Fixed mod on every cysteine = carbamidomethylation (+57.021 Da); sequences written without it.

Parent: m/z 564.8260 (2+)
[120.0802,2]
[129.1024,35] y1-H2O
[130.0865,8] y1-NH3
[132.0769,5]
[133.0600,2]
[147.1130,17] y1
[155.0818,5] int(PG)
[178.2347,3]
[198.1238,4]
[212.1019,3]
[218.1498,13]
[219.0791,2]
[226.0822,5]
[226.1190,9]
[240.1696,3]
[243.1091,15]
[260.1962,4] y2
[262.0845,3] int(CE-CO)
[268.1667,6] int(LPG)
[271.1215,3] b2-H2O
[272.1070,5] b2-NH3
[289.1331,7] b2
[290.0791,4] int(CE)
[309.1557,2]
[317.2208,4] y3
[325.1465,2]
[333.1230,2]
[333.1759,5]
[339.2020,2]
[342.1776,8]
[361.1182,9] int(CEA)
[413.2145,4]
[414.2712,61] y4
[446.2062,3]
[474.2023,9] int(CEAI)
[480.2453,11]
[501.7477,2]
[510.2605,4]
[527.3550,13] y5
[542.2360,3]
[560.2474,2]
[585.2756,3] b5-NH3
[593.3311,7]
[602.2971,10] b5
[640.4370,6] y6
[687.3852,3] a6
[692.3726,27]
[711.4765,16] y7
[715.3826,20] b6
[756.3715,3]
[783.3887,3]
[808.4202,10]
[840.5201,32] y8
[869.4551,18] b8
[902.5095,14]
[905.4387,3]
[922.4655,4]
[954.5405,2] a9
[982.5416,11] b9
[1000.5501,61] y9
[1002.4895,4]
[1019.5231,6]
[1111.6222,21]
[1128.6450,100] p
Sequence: KCEAILPGIK (0.99)
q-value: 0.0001 | Residues the ladder does not order: none

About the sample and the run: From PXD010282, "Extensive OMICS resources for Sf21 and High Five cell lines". The study's record names Spodoptera frugiperda and Trichoplusia ni. Sample details: strain: High Five; material: cells; extract: tryptic peptides, high pH reversed-phase prefractionated; method: MaxQuant Andromeda peak list, HCD FTMS. The protease here was trypsin. The software merged each recognised isotope cluster into one peak at charge 1.